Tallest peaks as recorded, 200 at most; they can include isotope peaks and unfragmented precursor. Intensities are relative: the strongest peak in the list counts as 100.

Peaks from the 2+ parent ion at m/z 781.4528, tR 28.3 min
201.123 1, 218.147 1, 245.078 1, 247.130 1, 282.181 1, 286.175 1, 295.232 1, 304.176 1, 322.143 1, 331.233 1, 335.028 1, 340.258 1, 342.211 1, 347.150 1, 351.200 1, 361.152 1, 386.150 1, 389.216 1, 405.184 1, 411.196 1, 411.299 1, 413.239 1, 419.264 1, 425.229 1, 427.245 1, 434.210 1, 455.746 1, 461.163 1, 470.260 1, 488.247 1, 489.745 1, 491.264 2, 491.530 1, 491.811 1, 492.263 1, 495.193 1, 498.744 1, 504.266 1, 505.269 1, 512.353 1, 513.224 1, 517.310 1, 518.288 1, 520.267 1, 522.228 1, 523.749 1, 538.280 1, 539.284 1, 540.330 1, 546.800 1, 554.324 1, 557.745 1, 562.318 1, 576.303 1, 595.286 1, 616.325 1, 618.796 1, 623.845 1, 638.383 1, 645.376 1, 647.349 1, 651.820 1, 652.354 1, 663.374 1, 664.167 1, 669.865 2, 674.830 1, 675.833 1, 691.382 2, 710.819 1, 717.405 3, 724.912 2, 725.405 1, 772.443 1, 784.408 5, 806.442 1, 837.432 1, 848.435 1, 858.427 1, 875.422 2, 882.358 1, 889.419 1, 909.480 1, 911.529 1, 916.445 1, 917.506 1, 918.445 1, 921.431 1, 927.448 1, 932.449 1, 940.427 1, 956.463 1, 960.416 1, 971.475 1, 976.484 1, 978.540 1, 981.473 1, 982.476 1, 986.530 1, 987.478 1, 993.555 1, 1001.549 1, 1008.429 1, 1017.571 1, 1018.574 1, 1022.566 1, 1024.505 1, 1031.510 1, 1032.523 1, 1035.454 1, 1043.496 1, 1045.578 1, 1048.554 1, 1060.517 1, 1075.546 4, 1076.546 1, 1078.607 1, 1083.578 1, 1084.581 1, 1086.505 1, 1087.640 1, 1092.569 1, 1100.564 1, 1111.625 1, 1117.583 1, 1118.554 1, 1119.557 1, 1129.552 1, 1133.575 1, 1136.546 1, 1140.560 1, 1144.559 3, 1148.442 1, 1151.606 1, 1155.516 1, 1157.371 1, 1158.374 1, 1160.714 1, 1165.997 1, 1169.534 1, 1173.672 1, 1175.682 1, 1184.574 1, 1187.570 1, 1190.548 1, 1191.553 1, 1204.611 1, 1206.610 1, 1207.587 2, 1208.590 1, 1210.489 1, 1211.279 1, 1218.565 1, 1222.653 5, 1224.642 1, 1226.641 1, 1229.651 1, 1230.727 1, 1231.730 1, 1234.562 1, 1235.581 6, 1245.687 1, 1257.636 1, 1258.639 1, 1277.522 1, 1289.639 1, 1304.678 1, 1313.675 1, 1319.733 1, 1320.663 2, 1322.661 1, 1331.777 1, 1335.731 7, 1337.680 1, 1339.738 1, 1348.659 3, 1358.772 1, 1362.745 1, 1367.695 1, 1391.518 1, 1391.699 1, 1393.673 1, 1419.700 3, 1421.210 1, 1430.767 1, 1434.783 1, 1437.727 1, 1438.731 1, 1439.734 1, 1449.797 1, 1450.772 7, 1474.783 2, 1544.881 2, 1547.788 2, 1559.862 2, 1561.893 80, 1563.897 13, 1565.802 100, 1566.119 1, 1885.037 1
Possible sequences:
1) ILLAELEQLKGQGK with a sodium ion in place of a proton (+21.982 Da) (unlocalised) | weak
Fragment ions:
- y4, 389.22
- y5, 517.31
- y8, 909.48
- y9, 1022.57
- y10, 1151.61
- y10^2, 576.30
- y11, 1222.65
- y12, 1335.73
- y13^2, 724.91
- b3, 340.26
- b4, 411.30
- b5, 540.33
- b9, 1045.58
- b10, 1173.67
- b11, 1230.73
- b12, 1358.77
- y10-H2O, 1133.58
- y11-H2O, 1204.61
- parent-H2O^2, 772.44
- parent, 1561.89
- b11 iso1, 1231.73

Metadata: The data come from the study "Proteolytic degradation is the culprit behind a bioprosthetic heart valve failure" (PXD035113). The sample material stems from Homo sapiens. Digestion: trypsin. Instrument for these spectra: maXis.